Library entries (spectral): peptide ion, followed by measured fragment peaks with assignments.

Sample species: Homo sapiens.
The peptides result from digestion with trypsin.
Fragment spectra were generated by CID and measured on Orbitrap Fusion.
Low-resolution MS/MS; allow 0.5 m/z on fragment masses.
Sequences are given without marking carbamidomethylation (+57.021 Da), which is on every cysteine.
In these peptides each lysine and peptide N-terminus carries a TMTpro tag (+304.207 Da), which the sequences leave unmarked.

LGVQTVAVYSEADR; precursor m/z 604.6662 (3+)
290.16 ... 85 [y2]
290.99 ... 24
361.16 ... 118 [y3]
393.30 ... 163
402.40 ... 46
442.87 ... 572
451.80 ... 368 [b6^2+]
478.29 ... 25 [b7-18^2+]
487.43 ... 1000 [b7^2+]
490.19 ... 186 [y4]
527.82 ... 26 [b8-18^2+]
528.43 ... 26
536.20 ... 43
536.97 ... 907 [b8^2+]
538.03 ... 32
559.28 ... 44 [y5-18]
577.31 ... 275 [y5]
578.26 ... 41 [y5 13C]
592.90 ... 127
618.33 ... 193 [b9^2+]
618.95 ... 112
653.13 ... 63
662.15 ... 314 [b10^2+]
702.48 ... 32 [b4]
717.51 ... 171 [b11-18^2+]
722.37 ... 30 [y6-18]
726.15 ... 31
726.78 ... 23
740.35 ... 387 [y6]
741.34 ... 113 [y6 13C]
762.21 ... 349 [b12^2+]
785.48 ... 65 [b5-18]
803.56 ... 24 [b5]
839.48 ... 192 [y7]
840.39 ... 65 [y7 13C]
902.59 ... 57 [b6]
903.68 ... 24 [b6 13C]
910.46 ... 274 [y8]
911.50 ... 171 [y8 13C]
973.69 ... 28 [b7]
Match confidence: 0.99

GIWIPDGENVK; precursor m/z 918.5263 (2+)
451.27 ... 266 [y1]
475.34 ... 152 [b2]
661.46 ... 295 [b3]
719.52 ... 117
746.52 ... 159 [a4]
774.57 ... 741 [b4]
775.60 ... 195 [b4 13C]
827.98 ... 120
850.52 ... 481 [y5]
851.68 ... 122 [y5 13C]
875.06 ... 114
879.69 ... 126
883.26 ... 121
885.37 ... 121
888.27 ... 165
889.61 ... 147
893.73 ... 212
896.66 ... 141
897.84 ... 161
900.61 ... 152
903.47 ... 177
906.48 ... 190
907.37 ... 184
908.42 ... 123
909.63 ... 279 [precursor-18^2+]
935.12 ... 116
986.65 ... 282 [b6]
987.55 ... 112 [b6 13C]
1012.18 ... 147
1042.63 ... 123
1050.81 ... 136
1062.61 ... 1000 [y7]
1063.65 ... 304 [y7 13C]
1066.90 ... 254
1172.37 ... 128
1175.56 ... 159 [y8]
1298.59 ... 167
1299.52 ... 206
1361.83 ... 118 [y9]
1681.92 ... 124
Match confidence: 0.99

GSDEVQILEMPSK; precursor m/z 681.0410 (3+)
318.20 ... 55 [y3^2+]
321.25 ... 49
363.24 ... 41
383.73 ... 60 [y4^2+]
451.28 ... 157 [y1]
461.01 ... 74
482.30 ... 41
517.43 ... 277 [b7^2+]
538.32 ... 64 [y2]
539.51 ... 39
548.41 ... 46
574.02 ... 476 [b8^2+]
574.98 ... 56
609.26 ... 60
623.40 ... 45
634.55 ... 43
635.41 ... 842 [y3]
636.44 ... 237 [y3 13C]
637.53 ... 82
638.52 ... 1000 [b9^2+]
639.47 ... 131
656.51 ... 60
659.05 ... 44
660.21 ... 43
661.31 ... 46
663.33 ... 74
664.15 ... 55
666.42 ... 80
669.39 ... 116
672.03 ... 68
672.66 ... 92
704.02 ... 272 [b10^2+]
704.84 ... 79
708.61 ... 65
746.12 ... 62
747.50 ... 46
766.41 ... 84 [y4]
796.53 ... 62
920.50 ... 46 [b6]
1033.57 ... 63 [b7]
Match confidence: 0.99

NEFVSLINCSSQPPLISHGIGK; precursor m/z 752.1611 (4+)
432.23 ... 63
451.32 ... 58 [y1]
508.31 ... 62
554.24 ... 67
554.88 ... 58
662.14 ... 1000 [y10^2+]
665.96 ... 68
671.23 ... 71
677.57 ... 84
679.51 ... 76
691.54 ... 280 [b9^2+]
709.54 ... 59
717.08 ... 80 [y11-18^2+]
719.25 ... 78
725.02 ... 107
725.93 ... 83
730.67 ... 110
733.94 ... 69
736.86 ... 90
738.34 ... 64 [y18^3+]
739.16 ... 74
741.60 ... 103
743.15 ... 111
743.82 ... 61
745.44 ... 72
761.45 ... 62
769.57 ... 193 [y12^2+ or b11-18^2+]
770.45 ... 80
794.51 ... 197 [b4]
813.35 ... 115 [y13^2+]
826.87 ... 88
833.89 ... 118
863.49 ... 64
893.36 ... 82 [y14^2+]
950.42 ... 249 [y15^2+]
976.62 ... 69 [b6-18]
994.47 ... 87 [b6]
1015.69 ... 68 [y7]
1107.70 ... 158 [b7]
1156.50 ... 74
Match confidence: 0.99

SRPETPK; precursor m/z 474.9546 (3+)
274.67 ... 71
370.11 ... 35
371.90 ... 22
379.38 ... 24
387.71 ... 78
388.42 ... 39
416.05 ... 56
430.12 ... 45
438.47 ... 61
448.61 ... 28
450.26 ... 23
451.28 ... 44 [y1]
455.15 ... 27
457.19 ... 49
458.40 ... 25
460.36 ... 345
463.59 ... 39
465.08 ... 23
466.07 ... 127
469.04 ... 153 [precursor-18^3+]
490.66 ... 27
495.96 ... 37
542.06 ... 59
548.38 ... 110 [y2 or b2]
549.35 ... 26
596.60 ... 27
597.62 ... 81
612.93 ... 31
623.63 ... 23
625.54 ... 67
626.40 ... 36
632.22 ... 313
633.12 ... 571
634.17 ... 1000
635.08 ... 609
646.64 ... 46
647.58 ... 65
648.60 ... 66
649.40 ... 68 [y3]
657.49 ... 27
Match confidence: 0.85